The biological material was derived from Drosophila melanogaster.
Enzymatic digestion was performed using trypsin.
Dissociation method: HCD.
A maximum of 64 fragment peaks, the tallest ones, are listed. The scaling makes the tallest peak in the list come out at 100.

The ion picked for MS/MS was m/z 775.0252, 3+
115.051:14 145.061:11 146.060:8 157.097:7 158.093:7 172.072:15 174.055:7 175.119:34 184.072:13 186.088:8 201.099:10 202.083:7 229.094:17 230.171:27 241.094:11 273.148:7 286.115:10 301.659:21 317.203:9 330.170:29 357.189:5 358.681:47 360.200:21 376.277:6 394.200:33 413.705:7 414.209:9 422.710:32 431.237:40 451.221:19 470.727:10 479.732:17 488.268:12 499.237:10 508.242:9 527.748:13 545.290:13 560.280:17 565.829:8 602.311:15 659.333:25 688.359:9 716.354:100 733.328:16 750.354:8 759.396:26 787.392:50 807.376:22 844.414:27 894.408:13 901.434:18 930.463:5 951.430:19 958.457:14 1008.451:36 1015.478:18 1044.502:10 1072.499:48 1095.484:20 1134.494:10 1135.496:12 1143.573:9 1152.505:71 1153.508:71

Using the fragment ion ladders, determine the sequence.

Taking the precursor at m/z 775.0252 with its charge of 3+, we get a neutral mass of 2322.054 Da.

y ladder as read from the C-terminus, with water plus a proton (19.018) as the base:
y1 175.119: +156.101 = R
y3 360.200: +185.081 = a gap consistent with A + N, or G + Q
y5 560.280: +200.080 = a gap consistent with A + E
y6 750.354: +190.074 = W(+3.99)
y7 807.376: +57.022 = G
y8 894.408: +87.032 = S
y9 951.430: +57.022 = G
y10 1008.451: +57.021 = G
y11 1095.484: +87.033 = S
y12 1152.505: +57.021 = G
Subtracting the last y ion from MH+: 1170.56 = a gap of unknown composition

The b-ion series, read from the N-terminus, with a start of 1.007 (one proton):
b1 317.203: +316.196 = S with the terminal +229.16
b? 488.268: +171.065 = a gap consistent with G + N
b? 545.290: +57.022 = G
b? 602.311: +57.021 = G
b? 659.333: +57.022 = G
b? 716.354: +57.021 = G
b? 787.392: +71.038 = A
b? 844.414: +57.022 = G
b? 901.434: +57.020 = G
b? 958.457: +57.023 = G
b? 1015.478: +57.021 = G
b? 1072.499: +57.021 = G

Across the two ladders, b 1072.499 to the complement of y 1152.505: 99.06 = V

That gives [TMT6plex]-S(171.065 Da)GGGGAGGGGGVGSGGSGW[Trp->Kynurenin](200.080 Da)(185.081 Da)R; these steps do not settle the rest.

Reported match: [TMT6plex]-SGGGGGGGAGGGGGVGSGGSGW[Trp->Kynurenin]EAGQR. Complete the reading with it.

- GGG: calculated 171.064, observed 171.065
- EA: calculated 200.080, observed 200.080
- GQ: calculated 185.080, observed 185.081
The peptide's calculated mass is 2322.054 Da.

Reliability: highly likely, 90%
Fragment ions: int. GG 115.051; int. GS 145.061; int. GV 157.097; y1-NH3+ 158.093; int. GGG 172.072; y1+ 175.119; int. GSG-H2O 184.072; int. GQ 186.088; int. GSG 202.083; int. GGGG 229.094; tag ion 230.171; b1+ 317.203; y3+ 360.200; y4-NH3+ 414.209; b4+ 488.268; b5+ 545.290; y5+ 560.280; b6+ 602.311; b7+ 659.333; a8+ 688.359; b8+ 716.354; y6-NH3+ 733.328; y6+ 750.354; a9+ 759.396; b9+ 787.392; y7+ 807.376; b10+ 844.414; y8+ 894.408; b11+ 901.434; a12+ 930.463; y9+ 951.430; b12+ 958.457; y10+ 1008.451; b13+ 1015.478; a14+ 1044.502; b14+ 1072.499; y11+ 1095.484; y12-H2O+ 1134.494; y12-H2O+ isotope 1135.496; y12+ 1152.505; y12+ isotope 1153.508